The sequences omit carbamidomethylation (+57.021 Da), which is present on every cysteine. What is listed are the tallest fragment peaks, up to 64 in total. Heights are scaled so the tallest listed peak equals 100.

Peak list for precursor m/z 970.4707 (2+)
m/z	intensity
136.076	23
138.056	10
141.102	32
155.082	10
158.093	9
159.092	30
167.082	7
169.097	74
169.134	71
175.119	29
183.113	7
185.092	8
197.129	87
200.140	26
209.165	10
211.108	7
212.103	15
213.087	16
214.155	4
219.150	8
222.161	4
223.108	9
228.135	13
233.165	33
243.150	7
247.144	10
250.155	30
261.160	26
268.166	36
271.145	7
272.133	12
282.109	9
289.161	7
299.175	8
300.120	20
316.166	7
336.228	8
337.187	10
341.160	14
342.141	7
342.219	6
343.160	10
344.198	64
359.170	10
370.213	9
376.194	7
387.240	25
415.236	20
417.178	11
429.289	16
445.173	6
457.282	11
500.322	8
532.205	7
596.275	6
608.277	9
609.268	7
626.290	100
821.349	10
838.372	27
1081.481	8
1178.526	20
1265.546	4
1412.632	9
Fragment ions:
* 175.119 = y1
* 289.161 = y2
* 376.194 = y3
* 626.290 = y5
* 838.372 = y7
* 1081.481 = y9
* 1178.526 = y10
* 1265.546 = y11
* 1412.632 = y12
* 169.097 = b2
* 268.166 = b3
* 415.236 = b4
* 158.093 = y1-NH3
* 272.133 = y2-NH3
* 359.170 = y3-NH3
* 608.277 = y5-H2O
* 609.268 = y5-NH3
* 821.349 = y7-NH3
* 250.155 = b3-H2O
* 141.102 = a2
* 387.240 = a4
* 155.082 = internal PG
* 167.082 = internal SP-H2O
* 169.134 = internal PV-CO
* 185.092 = internal SP
* 197.129 = internal PV
* 213.087 = internal PD
* 219.150 = internal VF-CO
* 233.165 = internal FL-CO
* 247.144 = internal VF
* 261.160 = internal FL
* 282.109 = internal PDS-H2O
* 300.120 = internal PDS
* 341.160 = internal PGW
* 344.198 = internal PVF
* 457.282 = internal PVFL
* 136.076 = Y immonium
* 159.092 = W immonium
Plausible peptides: {"APVFLFSPGWPDSYSNR": 0.99}
Formula: C92H126N22O25; Calculated monoisotopic mass: 1938.9264 Da; Precursor mass error: +0.2 ppm; Cleavages seen: 12 of 16; From protein: Cubilin (CUBN, O60494); Taxon: Homo sapiens; Observed mass: 1938.927 Da; Order not shown by the fragments: A1-P2, G9-W10, P11-D12, S13-Y14

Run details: Taxon: Homo sapiens. The sample: material: urinary exosomes. Ions fragmented via HCD.